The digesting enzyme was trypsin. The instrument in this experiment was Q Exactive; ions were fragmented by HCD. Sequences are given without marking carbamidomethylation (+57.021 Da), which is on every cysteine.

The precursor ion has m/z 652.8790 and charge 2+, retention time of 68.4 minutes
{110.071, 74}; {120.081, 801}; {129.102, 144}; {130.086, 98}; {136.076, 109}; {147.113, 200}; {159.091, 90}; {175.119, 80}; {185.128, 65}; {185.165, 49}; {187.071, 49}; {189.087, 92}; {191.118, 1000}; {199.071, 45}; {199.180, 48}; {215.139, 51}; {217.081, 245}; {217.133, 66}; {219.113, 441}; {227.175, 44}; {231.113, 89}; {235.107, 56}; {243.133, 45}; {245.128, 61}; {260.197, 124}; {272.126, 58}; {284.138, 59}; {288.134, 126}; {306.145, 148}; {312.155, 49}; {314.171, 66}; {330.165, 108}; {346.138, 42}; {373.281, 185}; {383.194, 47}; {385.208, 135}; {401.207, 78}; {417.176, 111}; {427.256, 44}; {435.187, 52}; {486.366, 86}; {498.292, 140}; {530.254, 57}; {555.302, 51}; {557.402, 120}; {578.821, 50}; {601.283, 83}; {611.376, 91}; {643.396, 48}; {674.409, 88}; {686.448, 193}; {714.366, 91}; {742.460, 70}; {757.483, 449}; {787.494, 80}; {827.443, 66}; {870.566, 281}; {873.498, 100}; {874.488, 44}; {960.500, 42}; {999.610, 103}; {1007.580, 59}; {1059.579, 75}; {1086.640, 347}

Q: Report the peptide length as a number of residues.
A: Number of residues: 12.

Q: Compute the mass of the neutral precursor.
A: From (m/z − 1.00728) × 2 we get 1303.743 Da.

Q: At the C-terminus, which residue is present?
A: K, lysine.

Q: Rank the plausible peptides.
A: AFSELAEAILIK
Chance of being right: 0.99

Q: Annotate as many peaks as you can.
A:
191.12	a2
120.08	immonium F
757.48	y7
219.11	b2
1086.64	y10
870.57	y8
217.08	internal-SE
147.11	y1
686.45	y6
373.28	y3
306.15	b3
129.10	y1-H2O
385.21	internal-LAEA
288.13	b3-H2O
260.20	y2
557.40	y5
417.18	b4-H2O
330.17	internal-SEL
999.61	y9
130.09	y1-NH3
189.09	internal-SE-CO
486.37	y4
314.17	internal-ELA
185.13	internal-LA
272.13	internal-AEA
235.11	internal-FS
435.19	b4
215.14	internal-EL-CO
312.16	internal-SEL-H2O
199.18	internal-IL-CO
243.13	internal-EL
199.07	internal-SE-H2O
227.18	internal-IL
427.26	internal-EAIL